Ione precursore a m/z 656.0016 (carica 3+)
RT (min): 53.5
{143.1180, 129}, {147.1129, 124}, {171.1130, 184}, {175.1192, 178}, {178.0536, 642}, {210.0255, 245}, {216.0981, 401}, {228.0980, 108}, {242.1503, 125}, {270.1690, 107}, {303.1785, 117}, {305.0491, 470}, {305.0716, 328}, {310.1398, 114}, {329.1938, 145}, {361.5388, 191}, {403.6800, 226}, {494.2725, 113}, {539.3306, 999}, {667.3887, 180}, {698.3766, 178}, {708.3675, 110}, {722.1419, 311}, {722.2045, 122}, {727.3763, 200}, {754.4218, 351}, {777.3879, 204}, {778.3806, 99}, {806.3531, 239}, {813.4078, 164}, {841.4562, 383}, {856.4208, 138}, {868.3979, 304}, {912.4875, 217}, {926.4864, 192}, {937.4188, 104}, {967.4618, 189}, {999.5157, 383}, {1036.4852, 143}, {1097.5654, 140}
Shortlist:
1. VASVHVDC[Carbamidomethyl]VSASSQPLGPR - 0.99
Theoretical neutral mass: 1964.9738 Da
Precursor mass error: +4.7 ppm
Explained intensity: 49%
Cleavages seen: 12 of 18
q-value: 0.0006
Protein: Collagen alpha-1(XVI) chain (Col16a1, Q8BLX7)
Peak identities:
{143.1180, 129} a2, {147.1129, 124} ?, {171.1130, 184} b2, {175.1192, 178} y1, {178.0536, 642} ?, {210.0255, 245} ?, {216.0981, 401} SQ internal, {228.0980, 108} ?, {242.1503, 125} ?, {270.1690, 107} y5(2+), {303.1785, 117} ?, {305.0491, 470} ?, {305.0716, 328} ?, {310.1398, 114} ?, {329.1938, 145} y3, {361.5388, 191} ?, {403.6800, 226} ?, {494.2725, 113} b5, {539.3306, 999} y5, {667.3887, 180} y6, {698.3766, 178} ?, {708.3675, 110} b7, {722.1419, 311} ?, {722.2045, 122} ?, {727.3763, 200} ?, {754.4218, 351} y7, {777.3879, 204} ?, {778.3806, 99} ?, {806.3531, 239} ?, {813.4078, 164} ?, {841.4562, 383} y8, {856.4208, 138} ?, {868.3979, 304} b8, {912.4875, 217} y9, {926.4864, 192} ?, {937.4188, 104} ?, {967.4618, 189} b9, {999.5157, 383} y10, {1036.4852, 143} b10-18, {1097.5654, 140} ?

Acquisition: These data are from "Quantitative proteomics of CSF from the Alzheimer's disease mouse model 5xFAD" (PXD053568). organism=Mus musculus. Sample conditions: material: cerebrospinal fluid. Protease: trypsin. Instrument and fragmentation method: Q Exactive HF, HCD.